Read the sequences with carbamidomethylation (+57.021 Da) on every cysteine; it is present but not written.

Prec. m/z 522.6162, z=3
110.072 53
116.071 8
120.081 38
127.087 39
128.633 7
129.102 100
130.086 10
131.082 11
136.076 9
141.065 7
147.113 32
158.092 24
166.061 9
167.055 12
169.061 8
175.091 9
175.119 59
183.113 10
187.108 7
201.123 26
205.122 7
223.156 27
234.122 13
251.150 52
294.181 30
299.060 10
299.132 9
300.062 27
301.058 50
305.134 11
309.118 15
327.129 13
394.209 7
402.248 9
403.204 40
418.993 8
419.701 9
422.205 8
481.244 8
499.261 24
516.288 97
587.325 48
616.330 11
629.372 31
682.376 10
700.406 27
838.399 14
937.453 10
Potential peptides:
* AMGHRDVAVLNGGLR | 90%
PTMs: none; Molecular formula: C65H112N24O19S; Precursor mass error: +0.7 ppm; Share of listed intensity explained: 32%; Bonds covered: 6 of 14; Protein match: Sulfurtransferase (SAMN04488557_2105, A0A1I7NGG5); Neutral mass: 1564.827 Da; Order not fixed by the main ion series: A1-M2, G3-A8, G12-L14
Matched peaks:
175.119	y1
402.248	y4
516.288	y5
629.372	y6
682.376	y13²⁺
838.399	b8
419.701	b8²⁺
937.453	b9
158.092	y1-NH3
499.261	y5-NH3
175.091	a2
110.072	imm H

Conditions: Organism: Hyphomicrobium sp. MC8b. Sample details: strain: MC8b; material: cells; medium: mineral minimal medium; time: exponential phase; genome: PRJEB40967. Digestion protease: trypsin. Instrument used: Q Exactive HF.